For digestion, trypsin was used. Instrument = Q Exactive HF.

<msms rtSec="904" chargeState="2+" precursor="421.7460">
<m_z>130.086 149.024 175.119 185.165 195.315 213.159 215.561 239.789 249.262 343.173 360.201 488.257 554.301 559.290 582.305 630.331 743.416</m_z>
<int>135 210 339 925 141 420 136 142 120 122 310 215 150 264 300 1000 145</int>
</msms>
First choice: LVAAQGAGR
Confidence: 0.99
Alternatives: -
Modified residues: none | Elemental formula: C35H63N13O11 | Theoretical neutral mass: 841.4770 Da | Mass error: +0.5 ppm | Cleavages seen: 5 of 8 | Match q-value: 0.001 | Protein: Uncharacterized protein (PROFUN_12677, A0A2P6N725) | Precursor neutral mass: 841.477 Da | Cleavage: one end was not made by the enzyme
Peaks accounted for:
ion	m/z
y(1)+	175.119
a(2)+	185.165
b(2)+	213.159
y(4)-NH3+	343.173
y(4)+	360.201
y(5)+	488.257
y(6)+	559.290
y(7)+	630.331